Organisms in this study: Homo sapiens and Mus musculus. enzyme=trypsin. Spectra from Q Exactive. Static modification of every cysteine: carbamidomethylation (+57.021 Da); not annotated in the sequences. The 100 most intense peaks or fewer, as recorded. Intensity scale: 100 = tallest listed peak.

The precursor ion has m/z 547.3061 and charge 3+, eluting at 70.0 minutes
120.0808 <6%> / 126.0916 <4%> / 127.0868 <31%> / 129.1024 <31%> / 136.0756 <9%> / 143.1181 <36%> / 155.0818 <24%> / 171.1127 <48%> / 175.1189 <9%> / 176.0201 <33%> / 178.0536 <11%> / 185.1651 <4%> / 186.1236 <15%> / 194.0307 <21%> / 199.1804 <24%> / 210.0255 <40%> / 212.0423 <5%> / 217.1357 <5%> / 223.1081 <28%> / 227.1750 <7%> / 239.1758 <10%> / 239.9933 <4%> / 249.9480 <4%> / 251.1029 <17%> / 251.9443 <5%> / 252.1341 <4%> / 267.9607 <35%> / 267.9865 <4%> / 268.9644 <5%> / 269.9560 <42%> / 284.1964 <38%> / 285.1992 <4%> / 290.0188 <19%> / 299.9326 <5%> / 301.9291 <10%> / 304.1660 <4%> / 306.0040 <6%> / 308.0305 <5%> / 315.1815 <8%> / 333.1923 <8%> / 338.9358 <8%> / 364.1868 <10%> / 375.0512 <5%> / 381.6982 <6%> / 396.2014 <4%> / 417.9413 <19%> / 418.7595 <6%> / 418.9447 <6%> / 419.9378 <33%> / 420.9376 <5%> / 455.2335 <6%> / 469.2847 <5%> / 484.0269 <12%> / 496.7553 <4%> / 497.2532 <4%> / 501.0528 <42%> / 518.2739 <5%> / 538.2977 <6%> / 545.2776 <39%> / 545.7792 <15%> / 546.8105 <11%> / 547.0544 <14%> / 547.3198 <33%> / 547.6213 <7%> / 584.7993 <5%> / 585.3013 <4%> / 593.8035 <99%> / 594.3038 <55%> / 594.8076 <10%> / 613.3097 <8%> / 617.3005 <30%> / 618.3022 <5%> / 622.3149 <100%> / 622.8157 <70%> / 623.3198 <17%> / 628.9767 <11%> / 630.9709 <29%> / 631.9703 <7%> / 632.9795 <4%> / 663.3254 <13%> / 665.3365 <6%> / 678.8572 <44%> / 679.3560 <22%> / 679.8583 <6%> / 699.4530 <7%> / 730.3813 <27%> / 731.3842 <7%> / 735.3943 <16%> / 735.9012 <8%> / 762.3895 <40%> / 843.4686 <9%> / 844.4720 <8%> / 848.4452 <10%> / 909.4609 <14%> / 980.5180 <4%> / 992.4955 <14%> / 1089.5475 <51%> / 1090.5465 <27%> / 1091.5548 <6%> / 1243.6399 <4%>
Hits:
1. LGLGYRARYVSASAR (99%)
Mods: none
Formula: C72H118N24O20
Calculated mass: 1638.8954 Da
Intensity explained: 15%
Bond coverage: 5 of 14
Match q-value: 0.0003
Observed mass: 1638.896 Da
Residues whose order the peaks leave open: L1-G2, G4-R6, A7-A12, S13-A14
Peak identities: {"171.1127": "b_2", "678.8572": "y_12(2+)", "284.1964": "b_3", "143.1181": "a_2", "679.3560": "y_12(2+) M+1", "735.3943": "y_13(2+)", "175.1189": "y_1", "136.0756": "Y immonium", "735.9012": "y_13(2+) M+1", "315.1815": "y_3-H2O", "333.1923": "y_3", "679.8583": "y_12(2+) M+2", "285.1992": "b_3 M+1", "980.5180": "y_9"}